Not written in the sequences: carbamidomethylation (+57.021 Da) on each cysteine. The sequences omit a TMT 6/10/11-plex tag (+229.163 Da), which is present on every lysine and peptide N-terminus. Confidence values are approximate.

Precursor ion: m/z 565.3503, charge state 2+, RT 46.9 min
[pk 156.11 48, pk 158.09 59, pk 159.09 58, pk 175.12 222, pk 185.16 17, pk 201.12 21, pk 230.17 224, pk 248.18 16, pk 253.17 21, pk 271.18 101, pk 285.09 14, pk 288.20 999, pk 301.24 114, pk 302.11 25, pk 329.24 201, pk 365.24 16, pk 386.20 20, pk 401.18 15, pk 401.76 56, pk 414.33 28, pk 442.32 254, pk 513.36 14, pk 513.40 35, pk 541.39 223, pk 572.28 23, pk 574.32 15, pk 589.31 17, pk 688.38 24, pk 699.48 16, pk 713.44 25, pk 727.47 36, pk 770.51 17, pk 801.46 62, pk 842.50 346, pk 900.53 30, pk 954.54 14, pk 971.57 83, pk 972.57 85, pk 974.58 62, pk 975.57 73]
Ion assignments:
175.12: y1 +R
288.20: y2 +L
589.31: y4 +WD
688.38: y5 +V
801.46: y6 +L
329.24: b1 +V
442.32: b2 +L
541.39: b3 +V
727.47: b4 +W
842.50: b5 +D
158.09: y1-NH3
271.18: y2-NH3
386.20: y3-NH3
572.28: y4-NH3
301.24: a1
414.33: a2
513.40: a3
699.48: a4
302.11: WD internal
401.18: VWD internal
159.09: imm W
230.17: tag ion
Match: VLVWDLR, probability 99%
Precursor error: +0.2 ppm
Explained intensity: 83%
Source protein: BUB3 mitotic checkpoint protein (Bub3, A0A8I5ZYB5)
Taxon: Rattus norvegicus
Measured neutral mass: 1128.686 Da

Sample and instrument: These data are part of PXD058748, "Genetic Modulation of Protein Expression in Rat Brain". The sample material stems from Rattus norvegicus. Recorded for this sample: material: whole brain. The sample was digested using trypsin. Acquisition details: instrument Orbitrap Fusion, fragmentation HCD.